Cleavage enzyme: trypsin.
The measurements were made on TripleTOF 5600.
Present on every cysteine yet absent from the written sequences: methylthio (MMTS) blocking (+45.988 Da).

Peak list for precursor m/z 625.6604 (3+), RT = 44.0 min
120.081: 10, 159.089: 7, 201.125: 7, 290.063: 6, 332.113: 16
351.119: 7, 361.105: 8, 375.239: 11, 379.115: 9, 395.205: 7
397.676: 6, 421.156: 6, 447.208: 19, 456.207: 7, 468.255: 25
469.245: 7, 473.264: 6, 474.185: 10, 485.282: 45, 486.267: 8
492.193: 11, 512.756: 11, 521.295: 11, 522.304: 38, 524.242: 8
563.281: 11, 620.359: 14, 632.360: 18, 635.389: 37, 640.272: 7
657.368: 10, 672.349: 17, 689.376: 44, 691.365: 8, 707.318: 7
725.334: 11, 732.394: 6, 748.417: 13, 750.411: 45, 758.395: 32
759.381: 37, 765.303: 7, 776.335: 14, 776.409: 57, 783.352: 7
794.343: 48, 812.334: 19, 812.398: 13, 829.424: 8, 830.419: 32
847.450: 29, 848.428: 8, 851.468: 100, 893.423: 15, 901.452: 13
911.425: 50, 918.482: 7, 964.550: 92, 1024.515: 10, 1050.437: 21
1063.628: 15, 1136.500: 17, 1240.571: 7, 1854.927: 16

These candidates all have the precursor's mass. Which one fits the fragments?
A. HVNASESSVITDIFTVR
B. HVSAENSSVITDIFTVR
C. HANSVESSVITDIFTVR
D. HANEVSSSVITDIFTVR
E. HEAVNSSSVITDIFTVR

B
Ion types: b and y; matched: 15 for A, 18 for B, 15 for C, 15 for D and 15 for E.

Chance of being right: 0.99
Assigned peaks:
| m/z | ion |
|---|---|
| 375.239 | y3 |
| 522.304 | y4 |
| 635.389 | y5 |
| 750.411 | y6 |
| 851.468 | y7 |
| 964.550 | y8 |
| 1063.628 | y9 |
| 776.409 | y14++ |
| 395.205 | b4 |
| 524.242 | b5 |
| 725.334 | b7 |
| 812.334 | b8 |
| 911.425 | b9 |
| 456.207 | b9++ |
| 1024.515 | b10 |
| 512.756 | b10++ |
| 563.281 | b11++ |
| 1240.571 | b12 |
| 732.394 | y6-H2O |
| 707.318 | b7-H2O |
| 794.343 | b8-H2O |
| 397.676 | b8-H2O++ |
| 893.423 | b9-H2O |
| 447.208 | b9-H2O++ |
| 201.125 | int TV |
| 120.081 | imm F |